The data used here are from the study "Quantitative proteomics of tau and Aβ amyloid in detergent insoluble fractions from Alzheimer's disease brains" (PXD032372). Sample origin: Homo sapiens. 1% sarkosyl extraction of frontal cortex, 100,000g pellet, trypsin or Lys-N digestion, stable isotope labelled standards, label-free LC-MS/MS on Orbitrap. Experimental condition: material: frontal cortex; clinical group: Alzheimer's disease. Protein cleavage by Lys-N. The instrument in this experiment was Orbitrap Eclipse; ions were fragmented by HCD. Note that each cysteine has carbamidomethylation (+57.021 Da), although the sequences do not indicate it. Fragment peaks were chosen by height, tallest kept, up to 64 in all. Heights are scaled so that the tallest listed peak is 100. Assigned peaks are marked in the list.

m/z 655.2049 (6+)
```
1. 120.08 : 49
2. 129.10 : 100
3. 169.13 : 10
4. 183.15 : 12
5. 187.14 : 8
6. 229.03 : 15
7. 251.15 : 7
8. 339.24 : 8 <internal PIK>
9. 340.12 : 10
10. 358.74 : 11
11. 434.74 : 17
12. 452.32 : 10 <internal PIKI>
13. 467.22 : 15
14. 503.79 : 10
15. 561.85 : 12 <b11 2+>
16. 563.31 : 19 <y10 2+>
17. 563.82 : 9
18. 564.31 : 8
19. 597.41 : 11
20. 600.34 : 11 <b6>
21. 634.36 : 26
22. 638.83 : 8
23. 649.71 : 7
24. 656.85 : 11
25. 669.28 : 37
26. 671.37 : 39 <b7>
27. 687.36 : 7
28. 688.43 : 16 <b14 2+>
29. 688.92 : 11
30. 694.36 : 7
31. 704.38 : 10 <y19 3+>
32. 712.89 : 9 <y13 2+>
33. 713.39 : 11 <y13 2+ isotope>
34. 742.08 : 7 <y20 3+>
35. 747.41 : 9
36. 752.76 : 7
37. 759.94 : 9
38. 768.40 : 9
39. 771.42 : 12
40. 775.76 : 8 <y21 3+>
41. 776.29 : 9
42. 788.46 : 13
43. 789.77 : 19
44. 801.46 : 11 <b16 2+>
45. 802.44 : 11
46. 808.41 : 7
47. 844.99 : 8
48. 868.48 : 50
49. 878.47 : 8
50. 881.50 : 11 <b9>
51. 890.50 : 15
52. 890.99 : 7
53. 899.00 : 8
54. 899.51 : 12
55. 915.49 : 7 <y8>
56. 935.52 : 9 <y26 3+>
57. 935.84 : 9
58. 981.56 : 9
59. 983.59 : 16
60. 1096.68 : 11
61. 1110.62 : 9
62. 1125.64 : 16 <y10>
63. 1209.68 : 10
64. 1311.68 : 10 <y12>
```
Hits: {"KVLDSGAPIKIPVGPETLGRIM[Oxidation]NVIGEPIDERGPIKT": "90%"}
Mods: oxidation on M22; Molecular formula: C174H297N47O53S; Calculated monoisotopic mass: 3925.1711 Da; Explained intensity: 25%; Bonds covered: 12 of 36; Measured neutral mass: 3925.186 Da
Looks chimeric with: KFLGPVIVEIPHFAALRG, 3+, precursor 655.39. Ions: y8 at 868.48, y9 at 981.56, b9 at 983.59, b10 at 1096.68, y11 at 1209.68